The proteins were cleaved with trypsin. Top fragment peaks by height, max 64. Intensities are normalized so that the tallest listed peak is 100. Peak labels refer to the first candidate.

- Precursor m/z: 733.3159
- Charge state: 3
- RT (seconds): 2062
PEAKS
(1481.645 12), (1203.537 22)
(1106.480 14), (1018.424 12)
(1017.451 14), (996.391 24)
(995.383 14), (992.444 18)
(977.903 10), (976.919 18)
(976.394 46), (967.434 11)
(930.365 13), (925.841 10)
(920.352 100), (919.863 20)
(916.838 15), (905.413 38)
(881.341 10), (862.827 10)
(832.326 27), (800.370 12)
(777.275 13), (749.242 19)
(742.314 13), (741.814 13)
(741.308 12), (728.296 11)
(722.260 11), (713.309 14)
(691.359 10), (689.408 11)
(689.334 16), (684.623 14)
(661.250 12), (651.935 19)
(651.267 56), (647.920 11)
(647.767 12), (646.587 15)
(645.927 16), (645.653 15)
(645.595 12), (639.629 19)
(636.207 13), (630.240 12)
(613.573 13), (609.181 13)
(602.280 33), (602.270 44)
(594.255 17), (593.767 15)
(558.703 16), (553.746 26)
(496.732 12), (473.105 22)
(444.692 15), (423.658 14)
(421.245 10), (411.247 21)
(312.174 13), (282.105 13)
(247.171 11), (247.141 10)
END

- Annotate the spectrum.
  y2: 312.174
y3: 411.247
y5: 689.334
y7: 905.413
y8: 992.444
y8²⁺: 496.732
y9: 1106.480
y9²⁺: 553.746
y10: 1203.537
y10²⁺: 602.270
y12: 1481.645
y12²⁺: 741.308
y13²⁺: 862.827
y14²⁺: 919.863
y14³⁺: 613.573
y15²⁺: 976.394
y15³⁺: 651.267
b2: 247.141
b6: 832.326
b7: 995.383
y6-H2O: 800.370
y7-NH3²⁺: 444.692
y10-NH3²⁺: 593.767
int NY(+79.97)D: 473.105
int PNSSED: 630.240
y12²⁺ M+1: 741.814
y12²⁺ M+2: 742.314

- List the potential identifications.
  FVINY(+79.97)DYPNSSEDYVHR
Assignment confidence: 0.98